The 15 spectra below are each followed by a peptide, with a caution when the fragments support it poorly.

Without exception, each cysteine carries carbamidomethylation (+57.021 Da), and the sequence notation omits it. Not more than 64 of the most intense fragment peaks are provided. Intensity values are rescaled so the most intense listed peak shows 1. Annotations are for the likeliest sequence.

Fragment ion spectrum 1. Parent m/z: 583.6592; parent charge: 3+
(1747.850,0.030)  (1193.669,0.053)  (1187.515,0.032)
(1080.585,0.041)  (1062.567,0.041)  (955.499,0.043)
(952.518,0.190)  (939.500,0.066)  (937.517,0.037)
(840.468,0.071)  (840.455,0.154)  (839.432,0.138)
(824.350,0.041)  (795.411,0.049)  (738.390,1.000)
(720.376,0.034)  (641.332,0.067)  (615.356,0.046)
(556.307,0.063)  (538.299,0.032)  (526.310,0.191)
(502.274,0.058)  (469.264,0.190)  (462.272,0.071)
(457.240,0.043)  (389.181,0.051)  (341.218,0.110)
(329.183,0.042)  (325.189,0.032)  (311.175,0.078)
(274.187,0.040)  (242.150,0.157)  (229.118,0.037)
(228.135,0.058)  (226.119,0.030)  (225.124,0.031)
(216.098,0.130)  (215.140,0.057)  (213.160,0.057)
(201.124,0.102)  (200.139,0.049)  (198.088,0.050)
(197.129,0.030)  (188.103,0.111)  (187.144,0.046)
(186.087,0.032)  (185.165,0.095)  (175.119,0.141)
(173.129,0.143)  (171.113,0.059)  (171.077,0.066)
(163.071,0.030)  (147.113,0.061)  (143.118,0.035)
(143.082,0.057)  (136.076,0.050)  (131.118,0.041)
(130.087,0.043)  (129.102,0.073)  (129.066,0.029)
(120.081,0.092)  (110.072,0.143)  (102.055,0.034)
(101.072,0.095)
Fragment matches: 175.119 is y1 +R, 526.310 is y4 +TIH, 641.332 is y5 +D, 738.390 is y6 +P, 839.432 is y7 +T, 952.518 is y8 +L, 1080.585 is y9 +Q, 1193.669 is y10 +L, 216.098 is b2 +NT, 329.183 is b3 +L, 457.240 is b4 +Q, 556.307 is b5 +V, 720.376 is y6-H2O, 1062.567 is y9-H2O, 198.088 is b2-H2O, 311.175 is b3-H2O, 538.299 is b5-H2O, 188.103 is a2, 185.165 is VL-CO internal, 187.144 is TL-CO internal, 197.129 is TL-H2O internal, 200.139 is QV-CO internal, 213.160 is VL internal, 215.140 is TL internal, 228.135 is QV internal, 242.150 is LQ internal, 341.218 is LQV internal, 101.072 is imm(Q), 110.072 is imm(H)
Best hit: NTLQVLQLTPDTIHR [near certain]
Cleavages seen: 11 of 14; Observed mass: 1747.956 Da

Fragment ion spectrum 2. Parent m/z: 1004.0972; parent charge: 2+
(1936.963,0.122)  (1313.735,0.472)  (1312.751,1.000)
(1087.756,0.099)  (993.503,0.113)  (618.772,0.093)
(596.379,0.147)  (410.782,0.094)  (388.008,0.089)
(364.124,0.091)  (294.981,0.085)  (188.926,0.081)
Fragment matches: 1312.751 is y14, 596.379 is b6
Best hit: VAALQLVPLLAASALTSSGPK [toss-up]
Observed mass: 2006.180 Da

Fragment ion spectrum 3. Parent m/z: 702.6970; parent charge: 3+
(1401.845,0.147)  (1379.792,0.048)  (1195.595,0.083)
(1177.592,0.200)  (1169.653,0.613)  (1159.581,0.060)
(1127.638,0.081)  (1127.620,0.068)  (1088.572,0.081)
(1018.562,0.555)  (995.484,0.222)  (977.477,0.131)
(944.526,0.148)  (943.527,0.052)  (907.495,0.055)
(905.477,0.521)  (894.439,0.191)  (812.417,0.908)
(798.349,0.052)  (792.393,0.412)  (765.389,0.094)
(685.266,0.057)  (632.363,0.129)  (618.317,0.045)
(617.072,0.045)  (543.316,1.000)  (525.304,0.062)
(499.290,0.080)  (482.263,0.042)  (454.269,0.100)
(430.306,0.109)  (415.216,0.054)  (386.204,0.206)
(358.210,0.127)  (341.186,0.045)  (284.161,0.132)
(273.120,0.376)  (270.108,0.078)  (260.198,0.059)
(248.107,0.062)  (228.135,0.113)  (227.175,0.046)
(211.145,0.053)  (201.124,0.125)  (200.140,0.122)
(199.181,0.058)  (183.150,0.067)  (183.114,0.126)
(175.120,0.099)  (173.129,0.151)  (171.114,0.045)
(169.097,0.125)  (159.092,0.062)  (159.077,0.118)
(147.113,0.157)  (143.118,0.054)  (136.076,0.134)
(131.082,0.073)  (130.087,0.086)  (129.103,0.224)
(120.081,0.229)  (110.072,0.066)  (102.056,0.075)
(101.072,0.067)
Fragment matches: 147.113 is y1 +K, 543.316 is y5, 812.417 is y8 +PGD, 618.317 is b5, 765.389 is b6 +F, 894.439 is b7 +E, 995.484 is b8 +T, 1195.595 is b10 +VT, 129.103 is y1-H2O, 130.087 is y1-NH3, 525.304 is y5-H2O, 977.477 is b8-H2O, 1177.592 is b10-H2O, 270.108 is PGD internal, 102.056 is imm(E), 120.081 is imm(F)
Best hit: KLNDFFETVTVPGDPPTTK [very likely]
Cleavages seen: 8 of 18; Observed mass: 2105.069 Da

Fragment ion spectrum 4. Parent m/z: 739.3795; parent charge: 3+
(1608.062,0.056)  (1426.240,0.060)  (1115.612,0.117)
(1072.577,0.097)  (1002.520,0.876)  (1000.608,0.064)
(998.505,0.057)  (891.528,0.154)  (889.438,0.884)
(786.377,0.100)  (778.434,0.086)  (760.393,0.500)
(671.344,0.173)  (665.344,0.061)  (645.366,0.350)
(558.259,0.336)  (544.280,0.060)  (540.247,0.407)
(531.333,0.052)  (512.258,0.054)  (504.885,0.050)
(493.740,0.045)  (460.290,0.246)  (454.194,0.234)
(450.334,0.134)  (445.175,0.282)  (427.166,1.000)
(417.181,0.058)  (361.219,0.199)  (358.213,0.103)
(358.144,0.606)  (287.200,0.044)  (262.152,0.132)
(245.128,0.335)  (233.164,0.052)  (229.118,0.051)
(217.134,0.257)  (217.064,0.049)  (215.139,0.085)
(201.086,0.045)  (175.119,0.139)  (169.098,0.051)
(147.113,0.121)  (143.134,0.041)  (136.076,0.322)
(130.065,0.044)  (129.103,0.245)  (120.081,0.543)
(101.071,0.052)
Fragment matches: 175.119 is y1 +R, 262.152 is y2 +S, 361.219 is y3 +V, 460.290 is y4 +V, 531.333 is y5 +A, 645.366 is y6 +N, 760.393 is y7 +D, 889.438 is y8 +E, 1002.520 is y9 +L, 1115.612 is y10 +L, 358.144 is b3 +[-17.0265]-QVM[+15.9949], 445.175 is b4 +S, 558.259 is b5 +L, 671.344 is b6 +I, 786.377 is b7 +D, 245.128 is y2-NH3, 427.166 is b4-H2O, 540.247 is b5-H2O, 417.181 is a4, 169.098 is AP internal, 229.118 is ID internal, 358.213 is PFL internal, 101.071 is imm(Q), 120.081 is imm(F)
Best hit: [-17.0265]-QVM[+15.9949]SLIDAPFLLEDNAVVSR [near certain]
Cleavages seen: 15 of 19; Observed mass: 2215.117 Da

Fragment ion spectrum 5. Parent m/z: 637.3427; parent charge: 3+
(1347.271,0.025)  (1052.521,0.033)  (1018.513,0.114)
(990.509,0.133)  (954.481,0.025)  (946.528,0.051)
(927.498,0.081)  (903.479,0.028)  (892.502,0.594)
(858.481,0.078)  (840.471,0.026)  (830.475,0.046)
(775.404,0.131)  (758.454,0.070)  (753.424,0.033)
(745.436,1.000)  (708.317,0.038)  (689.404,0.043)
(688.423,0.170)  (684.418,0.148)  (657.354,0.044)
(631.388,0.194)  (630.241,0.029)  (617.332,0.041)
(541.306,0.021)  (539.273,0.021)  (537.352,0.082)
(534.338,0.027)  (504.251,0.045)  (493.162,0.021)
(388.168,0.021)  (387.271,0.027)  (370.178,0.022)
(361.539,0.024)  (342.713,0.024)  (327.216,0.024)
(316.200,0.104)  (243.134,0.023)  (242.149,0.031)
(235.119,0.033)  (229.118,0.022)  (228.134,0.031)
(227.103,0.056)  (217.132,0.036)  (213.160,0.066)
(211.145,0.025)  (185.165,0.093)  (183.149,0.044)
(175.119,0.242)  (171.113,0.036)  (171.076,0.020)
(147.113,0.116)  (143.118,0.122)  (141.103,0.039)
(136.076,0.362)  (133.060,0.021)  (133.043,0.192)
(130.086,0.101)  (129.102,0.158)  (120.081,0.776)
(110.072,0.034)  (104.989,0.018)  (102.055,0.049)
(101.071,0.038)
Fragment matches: 175.119 is y1 +R, 387.271 is y3 +LV, 534.338 is y4 +F, 631.388 is y5 +P, 316.200 is y5 2+, 688.423 is y6 +G, 745.436 is y7 +G, 892.502 is y8 +F, 1052.521 is y9 +C, 171.113 is b2 +VA, 327.216 is b3 +R, 537.352 is b5 +PI, 684.418 is b6 +F, 342.713 is b6 2+, 858.481 is b8 +SS, 1018.513 is b9 +C, 840.471 is b8-H2O, 143.118 is a2, 183.149 is PI-CO internal, 185.165 is LV-CO internal, 211.145 is PI internal, 213.160 is LV internal, 120.081 is imm(F), 133.043 is imm(C(cam))
Best hit: VARPIFSSCFGGPFLVR [near certain]
Cleavages seen: 12 of 16; Observed mass: 1909.006 Da

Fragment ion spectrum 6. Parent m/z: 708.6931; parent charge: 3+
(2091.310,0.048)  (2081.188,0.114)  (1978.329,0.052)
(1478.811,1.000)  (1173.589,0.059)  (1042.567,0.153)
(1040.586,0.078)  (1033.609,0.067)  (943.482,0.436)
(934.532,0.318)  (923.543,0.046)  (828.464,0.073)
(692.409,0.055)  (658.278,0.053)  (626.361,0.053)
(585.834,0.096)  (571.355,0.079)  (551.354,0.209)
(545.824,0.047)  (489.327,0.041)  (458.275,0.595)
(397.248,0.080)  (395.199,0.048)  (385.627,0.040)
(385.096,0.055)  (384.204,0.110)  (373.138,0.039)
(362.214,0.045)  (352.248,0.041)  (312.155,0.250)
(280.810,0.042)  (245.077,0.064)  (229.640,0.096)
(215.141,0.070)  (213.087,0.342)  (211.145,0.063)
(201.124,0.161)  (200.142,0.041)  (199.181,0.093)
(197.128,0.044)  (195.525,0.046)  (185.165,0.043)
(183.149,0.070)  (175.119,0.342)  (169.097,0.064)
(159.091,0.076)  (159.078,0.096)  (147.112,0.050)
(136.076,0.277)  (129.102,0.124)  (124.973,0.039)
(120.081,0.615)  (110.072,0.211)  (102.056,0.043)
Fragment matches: 175.119 is y1 +R, 458.275 is y4 +PVS, 229.640 is y4 2+, 571.355 is y5 +L, 828.464 is y7 +EQ, 943.482 is y8 +D, 1042.567 is y9 +V, 1173.589 is y10 +M, 312.155 is b3 +[-17.0265]-QSL, 373.138 is DEQ internal, 397.248 is LPVS internal, 102.056 is imm(E)
Best hit: [-17.0265]-QSLLPDVTNMVDEQLPVSR [very likely]
Cleavages seen: 8 of 18; Observed mass: 2123.057 Da

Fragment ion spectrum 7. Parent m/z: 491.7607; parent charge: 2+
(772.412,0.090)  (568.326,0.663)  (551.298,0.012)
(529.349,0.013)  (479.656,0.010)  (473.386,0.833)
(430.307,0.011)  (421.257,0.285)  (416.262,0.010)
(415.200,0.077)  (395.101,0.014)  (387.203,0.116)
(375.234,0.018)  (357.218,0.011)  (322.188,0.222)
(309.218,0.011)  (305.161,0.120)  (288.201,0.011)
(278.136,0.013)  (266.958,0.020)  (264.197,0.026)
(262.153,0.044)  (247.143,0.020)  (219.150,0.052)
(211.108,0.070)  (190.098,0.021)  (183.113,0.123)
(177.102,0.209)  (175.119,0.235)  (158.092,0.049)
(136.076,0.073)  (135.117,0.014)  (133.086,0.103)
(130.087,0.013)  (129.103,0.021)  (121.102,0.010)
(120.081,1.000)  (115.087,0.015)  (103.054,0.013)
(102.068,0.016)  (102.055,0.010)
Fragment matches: 175.119 is y1 +R, 322.188 is y2 +F, 421.257 is y3 +V, 568.326 is y4 +F, 772.412 is y6 +GF, 211.108 is b2 +[-17.0265]-QV, 415.200 is b4 +GF, 158.092 is y1-NH3, 305.161 is y2-NH3, 551.298 is y4-NH3, 183.113 is a2, 387.203 is a4, 219.150 is FV-CO internal, 247.143 is FV internal, 120.081 is imm(F)
Best hit: [-17.0265]-QVGFFVFR [near certain]
Cleavages seen: 5 of 7; Observed mass: 981.507 Da

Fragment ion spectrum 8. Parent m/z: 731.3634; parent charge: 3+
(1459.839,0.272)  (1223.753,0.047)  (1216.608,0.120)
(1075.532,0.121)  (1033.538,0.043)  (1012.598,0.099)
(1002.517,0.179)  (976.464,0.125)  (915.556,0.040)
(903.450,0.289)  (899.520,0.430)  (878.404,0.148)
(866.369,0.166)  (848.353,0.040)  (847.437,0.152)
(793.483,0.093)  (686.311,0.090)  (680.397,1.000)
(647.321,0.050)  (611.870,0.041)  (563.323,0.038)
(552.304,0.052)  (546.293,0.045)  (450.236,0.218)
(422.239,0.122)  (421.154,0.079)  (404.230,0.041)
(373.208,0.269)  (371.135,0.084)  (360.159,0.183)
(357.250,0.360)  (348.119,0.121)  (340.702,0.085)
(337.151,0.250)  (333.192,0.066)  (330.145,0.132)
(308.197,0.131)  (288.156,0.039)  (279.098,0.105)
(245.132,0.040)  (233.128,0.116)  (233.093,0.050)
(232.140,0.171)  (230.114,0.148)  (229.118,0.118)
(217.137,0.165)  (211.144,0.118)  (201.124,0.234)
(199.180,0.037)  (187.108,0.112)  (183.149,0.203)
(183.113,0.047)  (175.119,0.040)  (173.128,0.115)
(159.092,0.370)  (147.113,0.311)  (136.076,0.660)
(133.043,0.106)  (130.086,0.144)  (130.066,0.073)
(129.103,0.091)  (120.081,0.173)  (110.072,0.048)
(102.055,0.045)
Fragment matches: 147.113 is y1 +K, 373.208 is y3 +PE, 187.108 is y3 2+, 680.397 is y6 +PPI, 340.702 is y6 2+, 793.483 is y7 +I, 230.114 is b2 +TQ, 866.369 is b7, 129.103 is y1-H2O, 130.086 is y1-NH3, 130.066 is y2-NH3 2+, 848.353 is b7-H2O, 308.197 is IPP internal, 421.154 is PYC internal, 647.321 is PYCII internal, 102.055 is imm(E), 133.043 is imm(C(cam)), 136.076 is imm(Y)
Best hit: TQLCEAYPYCIIPPIPEK [very likely]
Cleavages seen: 6 of 17; Observed mass: 2191.068 Da

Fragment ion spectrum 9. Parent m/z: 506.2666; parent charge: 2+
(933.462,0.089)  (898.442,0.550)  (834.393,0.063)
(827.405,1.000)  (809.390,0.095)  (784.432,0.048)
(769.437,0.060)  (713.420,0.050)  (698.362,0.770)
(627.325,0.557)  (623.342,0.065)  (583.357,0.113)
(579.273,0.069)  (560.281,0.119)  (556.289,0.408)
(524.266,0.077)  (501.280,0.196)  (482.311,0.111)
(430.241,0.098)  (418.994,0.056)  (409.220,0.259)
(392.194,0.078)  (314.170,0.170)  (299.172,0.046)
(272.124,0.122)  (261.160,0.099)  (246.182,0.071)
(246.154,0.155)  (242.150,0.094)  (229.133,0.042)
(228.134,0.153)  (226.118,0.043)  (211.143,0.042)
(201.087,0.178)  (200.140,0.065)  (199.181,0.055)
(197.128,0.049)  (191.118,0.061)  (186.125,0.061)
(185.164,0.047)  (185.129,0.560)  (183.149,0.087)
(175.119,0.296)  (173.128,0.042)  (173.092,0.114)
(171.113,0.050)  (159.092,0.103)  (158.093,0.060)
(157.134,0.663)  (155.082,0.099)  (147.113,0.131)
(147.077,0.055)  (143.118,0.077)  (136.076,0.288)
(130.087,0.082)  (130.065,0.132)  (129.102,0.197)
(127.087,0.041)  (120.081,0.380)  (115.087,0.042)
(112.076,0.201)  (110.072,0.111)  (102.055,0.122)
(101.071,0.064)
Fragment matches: 175.119 is y1 +R, 246.154 is y2 +A, 409.220 is y3 +Y, 556.289 is y4 +F, 627.325 is y5 +A, 698.362 is y6 +A, 827.405 is y7 +E, 898.442 is y8 +A, 185.129 is b2 +LA, 314.170 is b3 +E, 158.093 is y1-NH3, 229.133 is y2-NH3, 392.194 is y3-NH3, 809.390 is y7-H2O, 157.134 is a2, 173.092 is AE-CO internal, 201.087 is AE internal, 272.124 is AEA internal, 102.055 is imm(E), 120.081 is imm(F), 136.076 is imm(Y)
Best hit: LAEAAFYAR [near certain]
Cleavages seen: 8 of 8; Observed mass: 1010.519 Da

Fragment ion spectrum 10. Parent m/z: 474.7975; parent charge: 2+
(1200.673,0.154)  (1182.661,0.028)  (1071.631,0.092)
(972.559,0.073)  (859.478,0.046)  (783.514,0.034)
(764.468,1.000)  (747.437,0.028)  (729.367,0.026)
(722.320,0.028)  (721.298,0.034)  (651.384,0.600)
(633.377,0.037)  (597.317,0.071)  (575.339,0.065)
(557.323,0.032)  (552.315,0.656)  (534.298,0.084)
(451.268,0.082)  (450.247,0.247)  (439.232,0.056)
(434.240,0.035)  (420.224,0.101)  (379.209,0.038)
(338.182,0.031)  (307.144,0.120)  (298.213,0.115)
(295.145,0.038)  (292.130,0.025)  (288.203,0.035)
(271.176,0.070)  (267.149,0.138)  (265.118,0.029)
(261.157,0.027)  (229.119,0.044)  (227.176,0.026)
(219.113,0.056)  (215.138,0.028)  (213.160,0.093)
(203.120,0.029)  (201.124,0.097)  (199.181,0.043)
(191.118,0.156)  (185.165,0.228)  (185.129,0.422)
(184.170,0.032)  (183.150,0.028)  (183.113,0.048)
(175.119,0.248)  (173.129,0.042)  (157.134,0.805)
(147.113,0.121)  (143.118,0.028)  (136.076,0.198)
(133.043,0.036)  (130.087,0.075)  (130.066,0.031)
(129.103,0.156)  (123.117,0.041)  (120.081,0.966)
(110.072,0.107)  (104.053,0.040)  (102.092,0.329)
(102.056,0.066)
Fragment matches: 175.119 is y1 +R, 288.203 is y2 +I, 451.268 is y3 +Y, 552.315 is y4 +T, 651.384 is y5 +V, 764.468 is y6 +L, 185.129 is b2 +AI, 298.213 is b3 +L, 271.176 is y2-NH3, 434.240 is y3-NH3, 633.377 is y5-H2O, 747.437 is y6-NH3, 157.134 is a2, 173.129 is VT-CO internal, 183.113 is VT-H2O internal, 185.165 is LV-CO internal, 199.181 is IL-CO internal, 201.124 is VT internal, 213.160 is LV internal, 227.176 is IL internal, 265.118 is TY internal, 136.076 is imm(Y)
Best hit: AILVTYIR [near certain]
Cleavages seen: 6 of 7; Observed mass: 947.580 Da

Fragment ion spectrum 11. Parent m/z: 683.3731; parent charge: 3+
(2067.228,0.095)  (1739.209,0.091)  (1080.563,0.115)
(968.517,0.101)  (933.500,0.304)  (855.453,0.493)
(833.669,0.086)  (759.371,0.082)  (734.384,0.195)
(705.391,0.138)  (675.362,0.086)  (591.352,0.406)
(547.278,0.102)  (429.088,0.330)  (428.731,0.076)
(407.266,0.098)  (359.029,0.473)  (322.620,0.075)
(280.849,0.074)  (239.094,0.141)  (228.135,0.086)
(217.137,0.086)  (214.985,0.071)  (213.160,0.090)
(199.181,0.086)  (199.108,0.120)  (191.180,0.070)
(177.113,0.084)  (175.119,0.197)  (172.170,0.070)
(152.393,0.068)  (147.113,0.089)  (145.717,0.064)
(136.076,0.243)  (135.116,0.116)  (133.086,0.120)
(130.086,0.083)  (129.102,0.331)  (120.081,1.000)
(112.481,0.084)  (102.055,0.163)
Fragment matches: 147.113 is y1 +K, 407.266 is y3 +LF, 591.352 is y5 +PS, 705.391 is y6 +N, 933.500 is y8 +DL, 1080.563 is y9 +F, 855.453 is b7, 129.102 is y1-H2O, 130.086 is y1-NH3, 177.113 is b3-NH3 2+, 228.135 is LN internal, 102.055 is imm(E), 120.081 is imm(F)
Best hit: KLQDLQELFDLNPSLFK [very likely]
Cleavages seen: 7 of 16; Observed mass: 2047.097 Da

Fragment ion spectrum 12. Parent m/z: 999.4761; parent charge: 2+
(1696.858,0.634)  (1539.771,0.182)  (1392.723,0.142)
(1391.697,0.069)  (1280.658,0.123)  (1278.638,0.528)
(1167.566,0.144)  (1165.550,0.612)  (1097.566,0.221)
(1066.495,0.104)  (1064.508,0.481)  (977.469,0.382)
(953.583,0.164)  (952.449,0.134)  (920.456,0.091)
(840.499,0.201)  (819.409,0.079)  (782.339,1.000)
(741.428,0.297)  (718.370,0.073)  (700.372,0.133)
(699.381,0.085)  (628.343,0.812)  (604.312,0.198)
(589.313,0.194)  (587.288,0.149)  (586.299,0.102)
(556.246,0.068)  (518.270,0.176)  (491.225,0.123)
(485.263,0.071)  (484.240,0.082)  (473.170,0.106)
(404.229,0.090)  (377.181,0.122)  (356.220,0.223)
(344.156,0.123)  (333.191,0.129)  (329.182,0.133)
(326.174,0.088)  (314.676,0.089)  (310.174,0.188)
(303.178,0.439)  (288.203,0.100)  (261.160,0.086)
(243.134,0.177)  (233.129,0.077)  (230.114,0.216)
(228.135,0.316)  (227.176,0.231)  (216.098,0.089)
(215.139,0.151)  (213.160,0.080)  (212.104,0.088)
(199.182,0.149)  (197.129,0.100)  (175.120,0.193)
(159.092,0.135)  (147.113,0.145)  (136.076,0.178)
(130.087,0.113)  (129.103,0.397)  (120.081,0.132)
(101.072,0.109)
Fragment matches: 147.113 is y1 +K, 310.174 is y2 +Y, 556.246 is y4 +MD, 782.339 is y6 +PE, 952.449 is y8 +GI, 227.176 is b2 +LL, 356.220 is b3 +E, 129.103 is y1-H2O, 130.087 is y1-NH3, 199.182 is a2, 136.076 is imm(Y)
Best hit: LLEIETEAM[+15.9949]GIPEMDYK [near certain]
Cleavages seen: 7 of 16; Observed mass: 1996.938 Da

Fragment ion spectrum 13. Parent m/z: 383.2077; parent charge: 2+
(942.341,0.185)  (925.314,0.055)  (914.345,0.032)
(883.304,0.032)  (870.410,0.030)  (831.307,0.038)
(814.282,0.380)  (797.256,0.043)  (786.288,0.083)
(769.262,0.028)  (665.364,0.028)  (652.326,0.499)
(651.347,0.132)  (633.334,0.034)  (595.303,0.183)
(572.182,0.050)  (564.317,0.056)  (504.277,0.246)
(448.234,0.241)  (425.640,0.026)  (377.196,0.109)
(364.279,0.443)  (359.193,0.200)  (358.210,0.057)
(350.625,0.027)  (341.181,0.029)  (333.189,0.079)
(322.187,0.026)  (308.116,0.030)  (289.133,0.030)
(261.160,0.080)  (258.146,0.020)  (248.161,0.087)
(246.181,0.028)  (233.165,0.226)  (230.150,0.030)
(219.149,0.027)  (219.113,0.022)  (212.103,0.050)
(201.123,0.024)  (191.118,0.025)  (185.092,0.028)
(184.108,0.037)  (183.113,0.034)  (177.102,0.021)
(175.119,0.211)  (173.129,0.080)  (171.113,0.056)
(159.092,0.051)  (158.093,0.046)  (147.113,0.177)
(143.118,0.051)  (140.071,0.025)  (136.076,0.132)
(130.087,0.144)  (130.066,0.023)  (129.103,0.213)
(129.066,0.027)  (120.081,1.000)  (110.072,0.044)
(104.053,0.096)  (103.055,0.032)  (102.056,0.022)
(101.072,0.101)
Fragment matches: 175.119 is y1 +R, 377.196 is y3 +AM, 448.234 is y4 +A, 595.303 is y5 +F, 652.326 is y6 +G, 171.113 is b2 +LG, 158.093 is y1-NH3, 289.133 is y2-NH3, 143.118 is a2, 104.053 is imm(M), 120.081 is imm(F)
Best hit: LGFAAMR [near certain]
Cleavages seen: 5 of 6; Observed mass: 764.401 Da

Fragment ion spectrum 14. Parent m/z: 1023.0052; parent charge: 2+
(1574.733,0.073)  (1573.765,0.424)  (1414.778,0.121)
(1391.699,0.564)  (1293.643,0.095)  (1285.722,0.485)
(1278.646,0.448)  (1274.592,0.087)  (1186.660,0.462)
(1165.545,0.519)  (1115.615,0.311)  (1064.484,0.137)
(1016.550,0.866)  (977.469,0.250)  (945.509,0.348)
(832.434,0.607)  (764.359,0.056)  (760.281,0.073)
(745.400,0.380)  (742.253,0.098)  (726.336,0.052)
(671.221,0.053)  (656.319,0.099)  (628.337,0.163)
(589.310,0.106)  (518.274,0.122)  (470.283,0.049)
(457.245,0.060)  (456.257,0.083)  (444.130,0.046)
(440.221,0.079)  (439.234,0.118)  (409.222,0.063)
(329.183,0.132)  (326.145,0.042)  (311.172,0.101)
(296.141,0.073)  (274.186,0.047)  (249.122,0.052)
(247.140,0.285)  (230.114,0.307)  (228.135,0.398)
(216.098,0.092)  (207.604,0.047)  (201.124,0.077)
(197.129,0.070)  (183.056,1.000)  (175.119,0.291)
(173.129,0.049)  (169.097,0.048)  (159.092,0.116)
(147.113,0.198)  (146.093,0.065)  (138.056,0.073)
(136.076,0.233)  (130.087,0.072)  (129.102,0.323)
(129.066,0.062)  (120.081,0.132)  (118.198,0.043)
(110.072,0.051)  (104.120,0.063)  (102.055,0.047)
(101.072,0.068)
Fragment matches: 175.119 is y1 +R, 274.186 is y2 +V, 745.400 is y6, 832.434 is y7 +S, 945.509 is y8 +L, 1016.550 is y9 +A, 1115.615 is y10 +V, 1186.660 is y11 +A, 1285.722 is y12 +V, 760.281 is b9, 671.221 is b8-H2O, 742.253 is b9-H2O, 228.135 is GAV internal
Best hit: GGDDTDAGAVAVALSPCTIVR [very likely]
Cleavages seen: 9 of 20; Observed mass: 2043.996 Da

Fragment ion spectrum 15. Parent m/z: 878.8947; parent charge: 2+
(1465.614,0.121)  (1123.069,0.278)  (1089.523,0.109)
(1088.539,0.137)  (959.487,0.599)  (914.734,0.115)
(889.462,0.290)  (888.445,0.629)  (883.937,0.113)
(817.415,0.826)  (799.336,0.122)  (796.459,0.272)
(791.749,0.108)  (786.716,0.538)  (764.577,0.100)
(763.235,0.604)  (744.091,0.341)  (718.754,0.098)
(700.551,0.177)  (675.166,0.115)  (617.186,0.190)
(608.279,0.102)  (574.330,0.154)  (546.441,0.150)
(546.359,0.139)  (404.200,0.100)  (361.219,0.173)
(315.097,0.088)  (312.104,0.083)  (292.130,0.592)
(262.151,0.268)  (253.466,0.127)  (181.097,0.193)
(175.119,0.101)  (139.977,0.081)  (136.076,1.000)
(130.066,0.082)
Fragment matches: 175.119 is y1 +R, 262.151 is y2 +S, 361.219 is y3 +V, 574.330 is y5 +NV, 817.415 is y8 +GAD, 888.445 is y9 +A, 959.487 is y10 +A, 1088.539 is y11 +E, 292.130 is b2 +YQ, 136.076 is imm(Y)
Best hit: YQTEM[+15.9949]EAAGADNVVSR [near certain]
Cleavages seen: 9 of 15; Observed mass: 1755.775 Da

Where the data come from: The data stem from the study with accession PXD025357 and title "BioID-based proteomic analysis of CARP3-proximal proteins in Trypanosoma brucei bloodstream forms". Source organism: Trypanosoma brucei. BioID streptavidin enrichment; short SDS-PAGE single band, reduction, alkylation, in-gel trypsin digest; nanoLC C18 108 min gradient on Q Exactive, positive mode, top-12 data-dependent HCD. The digesting enzyme was trypsin. Instrument: Q Exactive. The software merged each recognised isotope cluster into one peak at charge 1.